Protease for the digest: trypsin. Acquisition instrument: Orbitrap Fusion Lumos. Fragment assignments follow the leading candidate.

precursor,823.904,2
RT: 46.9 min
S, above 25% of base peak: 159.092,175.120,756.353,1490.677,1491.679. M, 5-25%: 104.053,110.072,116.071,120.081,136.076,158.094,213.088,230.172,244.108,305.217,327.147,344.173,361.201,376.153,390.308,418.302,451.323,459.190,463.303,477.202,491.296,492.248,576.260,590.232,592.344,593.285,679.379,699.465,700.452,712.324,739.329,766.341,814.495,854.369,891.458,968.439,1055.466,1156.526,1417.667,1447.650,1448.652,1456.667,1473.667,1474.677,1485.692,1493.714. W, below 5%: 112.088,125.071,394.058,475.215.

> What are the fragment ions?
immonium M = 104.053, immonium R-NH3 = 112.088, immonium Y = 136.076, y1-NH3 = 158.094, immonium W = 159.092, y1 = 175.120, int. PD = 213.088, tag ion = 305.217, y2-NH3 = 344.173, y2 = 361.201, int. PDY = 376.153, a1 = 463.303, y3-NH3 = 475.215, int. PDYT = 477.202, b1 = 491.296, y3 = 492.248, y4-NH3 = 576.260, b2 = 592.344, y4 = 593.285, b3 = 679.379, y5-NH3 = 739.329, y5 = 756.353, b5 = 891.458, y7 = 968.439, y8 = 1055.466, y9 = 1156.526

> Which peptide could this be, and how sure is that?
1. [+304.2071]-WTSPDYTMWR, secure

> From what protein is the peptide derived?
Teneurin-2 (Tenm2, Q9WTS5), residues 2427 to 2436.